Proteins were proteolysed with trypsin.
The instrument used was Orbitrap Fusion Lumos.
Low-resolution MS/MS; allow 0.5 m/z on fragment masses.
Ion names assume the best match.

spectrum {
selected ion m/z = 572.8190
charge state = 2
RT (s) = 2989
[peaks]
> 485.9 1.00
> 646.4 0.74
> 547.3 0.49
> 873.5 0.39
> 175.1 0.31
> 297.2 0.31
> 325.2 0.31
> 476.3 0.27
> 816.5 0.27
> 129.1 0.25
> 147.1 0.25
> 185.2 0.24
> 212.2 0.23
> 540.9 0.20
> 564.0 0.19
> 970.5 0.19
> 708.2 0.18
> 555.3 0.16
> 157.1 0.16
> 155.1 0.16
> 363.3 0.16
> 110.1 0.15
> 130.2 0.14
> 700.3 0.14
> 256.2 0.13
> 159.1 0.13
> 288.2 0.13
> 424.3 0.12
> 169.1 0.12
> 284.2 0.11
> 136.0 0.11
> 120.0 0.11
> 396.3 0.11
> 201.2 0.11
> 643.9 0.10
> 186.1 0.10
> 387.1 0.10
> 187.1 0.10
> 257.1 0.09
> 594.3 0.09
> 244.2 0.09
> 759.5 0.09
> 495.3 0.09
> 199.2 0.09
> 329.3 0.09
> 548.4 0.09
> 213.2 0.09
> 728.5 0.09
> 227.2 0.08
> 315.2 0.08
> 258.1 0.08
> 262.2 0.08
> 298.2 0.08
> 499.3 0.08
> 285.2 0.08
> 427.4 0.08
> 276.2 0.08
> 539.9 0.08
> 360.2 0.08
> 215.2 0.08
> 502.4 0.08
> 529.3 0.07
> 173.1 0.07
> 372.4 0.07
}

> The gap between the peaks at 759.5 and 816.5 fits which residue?
The peaks are 57.0 apart, matching glycine (G) with residue mass 57.0.

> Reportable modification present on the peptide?
Negative.

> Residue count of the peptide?
It contains 12 residues.

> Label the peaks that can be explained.
262.2 y2 +SR, 363.3 y3 +T, 476.3 y4 +L, 547.3 y5 +A, 646.4 y6 +V, 759.5 y7 +I, 816.5 y8 +G, 873.5 y9 +G, 485.9 y10^2 +P, 329.3 b4, 499.3 b6 +GI, 147.1 a2, 157.1 b2-H2O or y1-H2O, 175.1 y1 or b2, 244.2 a3 or y2-H2O, 970.5 y10 or b11, 564.0 prec-H2O^2, 548.4 y5 iso1

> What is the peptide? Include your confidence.
  SSPGGIVALTSR | 0.99

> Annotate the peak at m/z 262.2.
m/z 262.2, ion y2, the last 2 residues (SR), charge 1+.

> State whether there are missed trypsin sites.
Missed sites: 0.

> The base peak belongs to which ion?
m/z 485.9 is assigned as y10^2, that is, the last 10 residues (PGGIVALTSR), charge 2+.

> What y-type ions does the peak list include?
y2, y3, y4, y5, y6, y7, y8, y9 and y10.